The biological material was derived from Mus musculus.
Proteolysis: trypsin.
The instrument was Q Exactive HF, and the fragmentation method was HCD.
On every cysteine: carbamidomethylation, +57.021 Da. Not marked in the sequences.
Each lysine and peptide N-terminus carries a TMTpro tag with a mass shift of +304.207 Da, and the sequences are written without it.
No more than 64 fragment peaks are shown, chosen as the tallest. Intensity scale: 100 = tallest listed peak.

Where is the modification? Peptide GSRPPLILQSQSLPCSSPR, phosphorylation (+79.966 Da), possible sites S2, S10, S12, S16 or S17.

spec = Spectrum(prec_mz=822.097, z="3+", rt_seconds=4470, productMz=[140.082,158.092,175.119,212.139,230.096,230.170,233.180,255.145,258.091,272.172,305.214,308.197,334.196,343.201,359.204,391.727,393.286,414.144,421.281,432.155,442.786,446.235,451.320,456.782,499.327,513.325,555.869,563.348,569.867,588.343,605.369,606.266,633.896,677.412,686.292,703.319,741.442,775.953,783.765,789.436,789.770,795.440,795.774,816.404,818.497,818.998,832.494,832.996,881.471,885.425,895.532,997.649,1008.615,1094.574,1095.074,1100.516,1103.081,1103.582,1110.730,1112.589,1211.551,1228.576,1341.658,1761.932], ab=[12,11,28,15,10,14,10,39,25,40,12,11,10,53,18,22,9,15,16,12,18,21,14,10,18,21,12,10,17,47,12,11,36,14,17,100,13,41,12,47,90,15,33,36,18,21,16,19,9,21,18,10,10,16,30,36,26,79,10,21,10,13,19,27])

S12 accounts for b10 2+ at 677.412 and b11 2+ at 741.442, which S10 cannot do. The evidence from y4 at 446.235, y5 at 606.266 and y6 at 703.319 fits S12 and not S16. A modification at S12 accounts for y3 at 359.204, y4 at 446.235 and y6 at 703.319, whereas one at S17 does not. The modification is on S12: GSRPPLILQSQS[Phospho]LPCSSPR.

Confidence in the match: near certain
Ion assignments:
y1-NH3: 158.092
y1: 175.119
PC-CO internal: 230.096
y2-NH3: 255.145
PC internal: 258.091
y2: 272.172
tag ion: 305.214
PPL internal: 308.197
b4-NH3 2+: 343.201
y3: 359.204
b5-NH3 2+: 391.727
PPLI internal: 421.281
PCSS internal: 432.155
y4: 446.235
b6 2+: 456.782
b7 2+: 513.325
b8 2+: 569.867
b3-NH3: 588.343
b3: 605.369
y5: 606.266
b9 2+: 633.896
b10 2+: 677.412
y6-NH3: 686.292
y6: 703.319
b11 2+: 741.442
b12-H3PO4 2+: 775.953
precursor-H3PO4 3+: 789.436
precursor-H3PO4 3+ isotope: 789.770
y7: 816.404
b13-H3PO4 2+: 832.494
b13-H3PO4 2+ isotope: 832.996
y8-H3PO4: 885.425
b6-NH3: 895.532
b7-NH3: 1008.615
y10-H3PO4: 1100.516
y11-H3PO4: 1228.576
y12-H3PO4: 1341.658